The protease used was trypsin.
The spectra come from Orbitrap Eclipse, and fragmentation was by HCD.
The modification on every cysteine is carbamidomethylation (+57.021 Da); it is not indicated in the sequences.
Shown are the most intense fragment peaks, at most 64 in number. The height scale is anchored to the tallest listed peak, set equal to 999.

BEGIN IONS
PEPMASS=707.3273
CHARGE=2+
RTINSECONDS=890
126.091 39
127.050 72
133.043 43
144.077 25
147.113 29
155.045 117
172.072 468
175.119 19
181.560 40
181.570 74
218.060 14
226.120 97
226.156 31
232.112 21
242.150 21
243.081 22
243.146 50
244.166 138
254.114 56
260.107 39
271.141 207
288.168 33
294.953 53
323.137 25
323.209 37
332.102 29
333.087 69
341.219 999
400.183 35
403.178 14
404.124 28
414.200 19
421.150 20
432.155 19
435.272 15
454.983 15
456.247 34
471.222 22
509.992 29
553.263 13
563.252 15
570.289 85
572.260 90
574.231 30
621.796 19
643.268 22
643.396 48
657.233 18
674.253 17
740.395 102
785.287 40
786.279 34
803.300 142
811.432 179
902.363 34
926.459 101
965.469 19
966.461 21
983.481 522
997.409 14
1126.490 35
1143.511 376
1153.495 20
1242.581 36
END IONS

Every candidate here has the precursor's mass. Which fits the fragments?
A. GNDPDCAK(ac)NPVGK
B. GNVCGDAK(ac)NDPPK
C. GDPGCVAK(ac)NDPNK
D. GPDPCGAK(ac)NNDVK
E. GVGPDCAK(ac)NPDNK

B; GNVCGDAK(ac)NDPPK. Series b and y, matched ions: 4 for A, 16 for B, 2 for C, 1 for D and 2 for E.

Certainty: 99%
Annotated peaks:
* 126.09 = K(ac)-NH3 immonium
* 133.04 = C(cam) immonium
* 144.08 = a2
* 147.11 = y1
* 155.05 = b2-NH3
* 172.07 = b2
* 218.06 = internal-CG
* 226.16 = y2-H2O
* 232.11 = internal-VC-CO
* 242.15 = internal-AK(ac)
* 243.15 = a3
* 244.17 = y2
* 254.11 = b3-NH3
* 260.11 = internal-VC
* 271.14 = b3
* 323.21 = y3-H2O
* 333.09 = internal-CGD
* 341.22 = y3
* 400.18 = internal-K(ac)ND
* 404.12 = internal-CGDA
* 414.20 = internal-GDAK(ac)
* 432.16 = internal-VCGD
* 456.25 = y4
* 471.22 = internal-DAK(ac)N
* 553.26 = y5-NH3
* 563.25 = y10-H2O++
* 570.29 = y5
* 572.26 = y10++
* 621.80 = y11++
* 657.23 = b7-NH3
* 674.25 = b7
* 740.40 = y6
* 811.43 = y7
* 926.46 = y8
* 965.47 = y9-H2O
* 966.46 = y9-NH3
* 983.48 = y9
* 1126.49 = y10-NH3
* 1143.51 = y10
* 1242.58 = y11